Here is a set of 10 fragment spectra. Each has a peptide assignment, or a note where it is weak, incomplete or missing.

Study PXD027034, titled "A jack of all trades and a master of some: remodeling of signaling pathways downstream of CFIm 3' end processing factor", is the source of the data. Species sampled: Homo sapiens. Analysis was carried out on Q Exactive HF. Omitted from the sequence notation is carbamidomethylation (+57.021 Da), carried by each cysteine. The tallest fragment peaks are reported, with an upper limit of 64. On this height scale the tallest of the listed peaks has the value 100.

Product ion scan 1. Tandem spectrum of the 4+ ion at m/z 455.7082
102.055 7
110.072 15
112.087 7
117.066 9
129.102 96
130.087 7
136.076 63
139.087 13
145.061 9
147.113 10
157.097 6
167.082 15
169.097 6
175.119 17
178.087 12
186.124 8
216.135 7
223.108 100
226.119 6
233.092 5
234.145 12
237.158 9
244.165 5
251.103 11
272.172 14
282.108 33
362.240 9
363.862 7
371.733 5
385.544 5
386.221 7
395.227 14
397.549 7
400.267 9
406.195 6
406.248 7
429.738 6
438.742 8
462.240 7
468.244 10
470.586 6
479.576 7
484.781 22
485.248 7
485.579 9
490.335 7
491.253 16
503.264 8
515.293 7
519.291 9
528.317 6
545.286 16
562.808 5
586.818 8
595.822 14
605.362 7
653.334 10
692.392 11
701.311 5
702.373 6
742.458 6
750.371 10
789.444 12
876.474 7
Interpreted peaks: immonium E at 102.055 | y1-H2O at 129.102 | y1-NH3 at 130.087 | immonium Y at 136.076 | y1 at 147.113 | GK internal at 186.124 | y2-H2O at 216.135 | a2 at 223.108 | b2-H2O at 233.092 | y2 at 234.145 | y4-NH3++ at 237.158 | b2 at 251.103 | y3 at 362.240 | y7-H2O++ at 386.221 | y7++ at 395.227 | y11+++ at 397.549 | y8-H2O++ at 429.738 | y8++ at 438.742 | y13+++ at 468.244 | y4 at 490.335 | y9++ at 503.264 | y11-H2O++ at 586.818 | y11++ at 595.822 | y5 at 605.362 | y12++ at 653.334 | y6 at 692.392 | y7 at 789.444 | y8 at 876.474
Best candidate: SYS[Phospho]PDGKESPSDKKSK
Estimated confidence: 85%
Could also be: S[Phospho]YSPDGKESPSDKKSK (10%)
Protein's organism: Homo sapiens
Stretches of unproven order: S1-Y2, G6-K7

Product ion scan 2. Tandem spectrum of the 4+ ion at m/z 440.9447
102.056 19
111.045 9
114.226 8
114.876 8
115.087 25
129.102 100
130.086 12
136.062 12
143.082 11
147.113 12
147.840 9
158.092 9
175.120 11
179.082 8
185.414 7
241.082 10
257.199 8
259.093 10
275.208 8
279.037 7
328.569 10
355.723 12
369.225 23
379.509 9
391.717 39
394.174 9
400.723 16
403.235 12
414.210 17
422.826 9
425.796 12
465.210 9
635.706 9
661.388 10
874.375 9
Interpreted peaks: -
Best candidate: unassigned

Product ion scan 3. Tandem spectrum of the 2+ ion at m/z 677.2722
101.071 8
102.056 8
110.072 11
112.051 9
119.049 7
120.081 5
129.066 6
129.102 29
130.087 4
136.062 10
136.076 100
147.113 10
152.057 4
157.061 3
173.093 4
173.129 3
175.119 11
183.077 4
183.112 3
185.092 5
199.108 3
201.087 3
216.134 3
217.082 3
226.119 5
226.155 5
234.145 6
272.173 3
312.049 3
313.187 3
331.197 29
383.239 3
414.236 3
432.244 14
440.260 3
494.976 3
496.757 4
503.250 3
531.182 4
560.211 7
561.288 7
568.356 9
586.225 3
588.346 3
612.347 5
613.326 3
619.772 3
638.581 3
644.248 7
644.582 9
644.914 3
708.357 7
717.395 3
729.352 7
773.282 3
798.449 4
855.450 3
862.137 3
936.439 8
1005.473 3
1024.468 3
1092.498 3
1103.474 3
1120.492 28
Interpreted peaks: immonium E at 102.056 | immonium F at 120.081 | y1-H2O at 129.102 | y1-NH3 at 130.087 | immonium Y at 136.076 | y1 at 147.113 | PS internal at 185.092 | TP internal at 199.108 | y2-H2O at 216.134 | y2 at 234.145 | y3-H2O at 313.187 | y3 at 331.197 | y4-H2O at 414.236 | y4 at 432.244 | y5 at 561.288 | y6 at 708.357 | y9 at 936.439 | y10-H3PO4 at 1005.473 | y11-H3PO4 at 1092.498
Best candidate: YSS[Phospho]GGNFETPSK
Estimated confidence: 80%
Could also be: YS[Phospho]SGGNFETPSK (20%)
Protein's organism: Homo sapiens

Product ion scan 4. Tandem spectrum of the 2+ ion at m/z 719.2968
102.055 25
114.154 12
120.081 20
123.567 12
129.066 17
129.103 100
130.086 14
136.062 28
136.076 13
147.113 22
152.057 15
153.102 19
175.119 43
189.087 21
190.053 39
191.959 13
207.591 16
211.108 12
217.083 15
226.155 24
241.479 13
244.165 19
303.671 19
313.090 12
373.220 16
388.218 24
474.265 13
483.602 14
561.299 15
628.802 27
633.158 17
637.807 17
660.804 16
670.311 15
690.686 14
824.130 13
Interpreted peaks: -
Best candidate: unassigned

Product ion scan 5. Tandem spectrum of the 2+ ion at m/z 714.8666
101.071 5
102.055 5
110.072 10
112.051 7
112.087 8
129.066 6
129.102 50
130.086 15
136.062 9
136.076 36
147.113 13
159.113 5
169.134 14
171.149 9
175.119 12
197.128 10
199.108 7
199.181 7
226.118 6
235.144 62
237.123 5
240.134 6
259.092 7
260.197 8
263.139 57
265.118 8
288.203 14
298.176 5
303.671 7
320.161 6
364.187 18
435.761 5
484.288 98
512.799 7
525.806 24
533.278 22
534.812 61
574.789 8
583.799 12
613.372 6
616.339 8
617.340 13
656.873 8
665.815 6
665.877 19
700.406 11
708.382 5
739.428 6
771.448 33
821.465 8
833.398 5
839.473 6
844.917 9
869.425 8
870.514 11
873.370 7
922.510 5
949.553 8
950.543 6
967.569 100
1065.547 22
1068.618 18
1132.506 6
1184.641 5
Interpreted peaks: immonium Q at 101.071 | immonium R-NH3 at 112.087 | y1-H2O at 129.102 | y1-NH3 at 130.086 | immonium Y at 136.076 | y1 at 147.113 | PV-CO internal at 169.134 | PV internal at 197.128 | TP internal at 199.108 | a2 at 235.144 | YT-CO internal at 237.123 | y2 at 260.197 | b2 at 263.139 | YT internal at 265.118 | TPV internal at 298.176 | b3 at 364.187 | y8-H3PO4++ at 435.761 | y9-H3PO4++ at 484.288 | y9++ at 533.278 | y10-H3PO4++ at 534.812 | y10-H2O++ at 574.789 | y10++ at 583.799 | y11-H3PO4++ at 616.339 | p-H3PO4++ at 665.877 | y6-H3PO4 at 700.406 | y7-H3PO4 at 771.448 | y7 at 869.425 | y8-H3PO4 at 870.514 | y9-H3PO4 at 967.569 | y9 at 1065.547 | y10-H3PO4 at 1068.618 | b11-H3PO4 at 1184.641
Best candidate: VYTPVASRQS[Phospho]LK
Estimated confidence: 55%
Could also be: VYTPVAS[Phospho]RQSLK (40%)
Protein's organism: Homo sapiens

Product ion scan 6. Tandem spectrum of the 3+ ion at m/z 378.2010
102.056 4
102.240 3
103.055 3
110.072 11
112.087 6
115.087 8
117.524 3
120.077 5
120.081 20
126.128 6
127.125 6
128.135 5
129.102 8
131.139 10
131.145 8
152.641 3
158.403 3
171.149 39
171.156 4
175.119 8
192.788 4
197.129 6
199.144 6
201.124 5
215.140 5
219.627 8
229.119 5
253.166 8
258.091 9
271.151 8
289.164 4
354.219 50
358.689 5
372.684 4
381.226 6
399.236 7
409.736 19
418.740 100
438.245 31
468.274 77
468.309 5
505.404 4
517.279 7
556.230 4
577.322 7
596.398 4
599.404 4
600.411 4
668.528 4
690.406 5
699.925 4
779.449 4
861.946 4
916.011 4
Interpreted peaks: immonium E at 102.056 | immonium R-NH3 at 112.087 | a2 at 171.149 | y1 at 175.119 | b2 at 199.144 | VE-CO internal at 201.124 | y4-H3PO4++ at 219.627 | VE internal at 229.119 | y6-H3PO4++ at 354.219 | ELR-H2O internal at 381.226 | ELR internal at 399.236 | y7-H3PO4++ at 418.740 | y4-H3PO4 at 438.245 | y8-H3PO4++ at 468.274 | y8++ at 517.279
Best candidate: VVELRPPS[Phospho]R
Estimated confidence: 99%
Protein's organism: Homo sapiens
Stretches of unproven order: E3-S8

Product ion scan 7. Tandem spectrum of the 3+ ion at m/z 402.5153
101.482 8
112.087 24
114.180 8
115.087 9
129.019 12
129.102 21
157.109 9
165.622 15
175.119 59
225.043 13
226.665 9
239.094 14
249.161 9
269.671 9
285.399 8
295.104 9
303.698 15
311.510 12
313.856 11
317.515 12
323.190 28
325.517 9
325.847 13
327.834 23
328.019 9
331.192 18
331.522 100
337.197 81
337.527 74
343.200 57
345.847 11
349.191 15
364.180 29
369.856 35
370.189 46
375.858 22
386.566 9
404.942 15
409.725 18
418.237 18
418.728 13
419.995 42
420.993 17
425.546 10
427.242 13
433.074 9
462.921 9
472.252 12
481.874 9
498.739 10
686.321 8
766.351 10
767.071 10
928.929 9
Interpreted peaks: -
Best candidate: none found

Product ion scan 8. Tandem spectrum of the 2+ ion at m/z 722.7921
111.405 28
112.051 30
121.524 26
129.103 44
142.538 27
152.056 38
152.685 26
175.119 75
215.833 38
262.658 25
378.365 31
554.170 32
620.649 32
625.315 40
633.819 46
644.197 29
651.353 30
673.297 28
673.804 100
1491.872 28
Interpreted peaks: -
Best candidate: unknown

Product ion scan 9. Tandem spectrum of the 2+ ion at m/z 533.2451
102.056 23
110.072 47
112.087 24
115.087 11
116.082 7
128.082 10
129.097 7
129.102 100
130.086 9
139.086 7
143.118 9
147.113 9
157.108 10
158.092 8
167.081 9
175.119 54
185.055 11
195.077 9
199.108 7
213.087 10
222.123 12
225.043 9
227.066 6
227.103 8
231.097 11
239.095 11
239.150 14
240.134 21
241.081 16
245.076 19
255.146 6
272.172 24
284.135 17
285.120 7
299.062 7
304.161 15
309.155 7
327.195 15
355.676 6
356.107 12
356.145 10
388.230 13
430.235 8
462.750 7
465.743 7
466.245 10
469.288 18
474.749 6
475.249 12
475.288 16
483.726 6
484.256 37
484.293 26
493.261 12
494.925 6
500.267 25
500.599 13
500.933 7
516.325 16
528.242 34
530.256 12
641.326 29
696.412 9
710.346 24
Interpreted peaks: immonium R-NH3 at 112.087 | y1-H2O at 157.108 | y1-NH3 at 158.092 | y1 at 175.119 | y2-NH3 at 255.146 | y2 at 272.172 | y7-H3PO4++ at 355.676 | p-H3PO4++ at 484.256 | y7-H3PO4 at 710.346
Best candidate: RTSGPQS[Phospho]PR
Estimated confidence: 45%
Could also be: RTS[Phospho]GPQSPR (40%); RT[Phospho]SGPQSPR (5%)

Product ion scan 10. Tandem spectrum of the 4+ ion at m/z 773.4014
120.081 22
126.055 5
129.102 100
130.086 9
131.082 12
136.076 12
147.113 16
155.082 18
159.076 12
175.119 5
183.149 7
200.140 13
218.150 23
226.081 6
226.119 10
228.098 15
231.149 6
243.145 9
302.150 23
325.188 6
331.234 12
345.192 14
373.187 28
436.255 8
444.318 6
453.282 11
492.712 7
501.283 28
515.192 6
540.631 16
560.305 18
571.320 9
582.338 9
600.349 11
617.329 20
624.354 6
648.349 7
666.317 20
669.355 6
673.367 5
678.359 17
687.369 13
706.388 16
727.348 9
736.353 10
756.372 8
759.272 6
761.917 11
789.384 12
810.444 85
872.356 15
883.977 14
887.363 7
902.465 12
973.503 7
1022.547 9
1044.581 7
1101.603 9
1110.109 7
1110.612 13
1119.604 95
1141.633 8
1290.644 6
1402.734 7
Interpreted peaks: immonium F at 120.081 | y1-H2O at 129.102 | y1-NH3 at 130.086 | a2 at 131.082 | immonium Y at 136.076 | y1 at 147.113 | PG internal at 155.082 | b2 at 159.076 | y2-H2O at 200.140 | y2 at 218.150 | b3-H3PO4 at 228.098 | NK internal at 243.145 | FPG internal at 302.150 | PLN internal at 325.188 | y3 at 331.234 | PGFA internal at 373.187 | y4 at 444.318 | PLNK internal at 453.282 | PGFAK internal at 501.283 | y15+++ at 540.631 | y10++ at 560.305 | PLNKF internal at 600.349 | y11++ at 624.354 | b13-H3PO4++ at 687.369 | b13-H2O++ at 727.348 | b13++ at 736.353 | b7 at 759.272 | y14++ at 761.917 | y15++ at 810.444 | b8 at 872.356 | y16++ at 883.977 | y9 at 1022.547 | y10-H2O at 1101.603 | y20++ at 1110.109 | y20++ M+1 at 1110.612 | y10 at 1119.604
Best candidate: ASS[Phospho]SSMKIPLNKFPGFAKPGTEQYLLAK
Estimated confidence: 40%
Could also be: ASSSS[Phospho]MKIPLNKFPGFAKPGTEQYLLAK (25%); ASSS[Phospho]SMKIPLNKFPGFAKPGTEQYLLAK (20%); AS[Phospho]SSSMKIPLNKFPGFAKPGTEQYLLAK (5%)
Protein's organism: Homo sapiens